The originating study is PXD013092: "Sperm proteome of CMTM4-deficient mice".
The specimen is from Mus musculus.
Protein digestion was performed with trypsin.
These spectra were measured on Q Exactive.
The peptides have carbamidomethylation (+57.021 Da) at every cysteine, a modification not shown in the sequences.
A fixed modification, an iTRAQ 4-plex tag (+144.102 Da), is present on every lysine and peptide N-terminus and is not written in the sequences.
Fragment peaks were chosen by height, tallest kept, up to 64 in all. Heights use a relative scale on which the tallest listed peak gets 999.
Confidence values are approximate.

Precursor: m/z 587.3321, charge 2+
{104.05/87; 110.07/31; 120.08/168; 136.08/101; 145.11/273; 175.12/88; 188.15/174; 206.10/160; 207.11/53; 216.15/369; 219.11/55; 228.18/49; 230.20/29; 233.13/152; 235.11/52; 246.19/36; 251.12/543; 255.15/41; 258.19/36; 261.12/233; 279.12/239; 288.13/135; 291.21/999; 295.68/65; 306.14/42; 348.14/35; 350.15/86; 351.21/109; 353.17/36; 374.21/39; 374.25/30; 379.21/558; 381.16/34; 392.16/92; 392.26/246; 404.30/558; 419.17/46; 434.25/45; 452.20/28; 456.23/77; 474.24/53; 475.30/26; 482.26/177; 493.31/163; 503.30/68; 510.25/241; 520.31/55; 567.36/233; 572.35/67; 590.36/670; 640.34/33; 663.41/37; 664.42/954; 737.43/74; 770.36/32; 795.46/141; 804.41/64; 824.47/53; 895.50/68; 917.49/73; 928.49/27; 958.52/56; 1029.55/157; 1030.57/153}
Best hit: AYMPYIK
Conf.: 99%
Mods: only the fixed ones; Formula: C51[13C]6H88N10[15N]2O12S; Intensity explained: 56%; Cleavages seen: 6 of 6; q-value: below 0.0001; Protein: Beta-galactosidase-1-like protein 2 (Glb1l2, Q3UPY5); Position in protein: 210-216; Precursor neutral mass: 1172.650 Da; Stretches of unproven order: none
Fragment matches: 291.21 y1; 664.42 y4; 379.21 b2; 404.30 y2; 216.15 b1; 145.11 cleaved tag; 510.25 b3; 261.12 int. PY; 567.36 y3; 482.26 a3; 188.15 a1; 233.13 int. PY-CO; 795.46 y5; 351.21 a2; 136.08 Y immonium; 392.16 int. YMP; 104.05 M immonium; 958.52 y6; 374.21 int. PYI; 770.36 b5